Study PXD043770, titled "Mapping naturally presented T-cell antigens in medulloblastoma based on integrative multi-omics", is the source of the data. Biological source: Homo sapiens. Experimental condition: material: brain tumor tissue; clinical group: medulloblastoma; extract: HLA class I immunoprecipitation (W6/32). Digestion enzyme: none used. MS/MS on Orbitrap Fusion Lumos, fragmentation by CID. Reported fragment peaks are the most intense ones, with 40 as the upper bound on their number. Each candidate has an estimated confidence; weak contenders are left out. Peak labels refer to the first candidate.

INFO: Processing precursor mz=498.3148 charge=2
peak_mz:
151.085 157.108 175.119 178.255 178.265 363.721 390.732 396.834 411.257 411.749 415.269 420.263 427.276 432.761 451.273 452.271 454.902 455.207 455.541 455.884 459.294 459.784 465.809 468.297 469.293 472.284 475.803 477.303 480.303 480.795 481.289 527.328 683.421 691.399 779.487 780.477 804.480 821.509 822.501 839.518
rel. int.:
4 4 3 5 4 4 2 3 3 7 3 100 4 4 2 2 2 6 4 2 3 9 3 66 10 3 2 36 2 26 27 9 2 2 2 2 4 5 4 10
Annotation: 175.119 y1 +R | 527.328 y5 | 839.518 y8 +VGR | 420.263 y8(2+) | 469.293 b4 | 821.509 b8 | 411.257 b8(2+) | 157.108 y1-H2O | 411.749 y8-NH3(2+) | 452.271 b4-NH3 | 691.399 b7-NH3 | 804.480 b8-NH3
Rank 1: RVGRPAALR (99%)
Mods: none | Calculated mass: 994.6148 Da | Precursor mass error: +0.2 ppm | From protein: Receptor activity-modifying protein 2 (RAMP2, O60895) | Position in protein: 18-26 | Organism: Homo sapiens | Order not shown by the fragments: V2-R4, P5-L8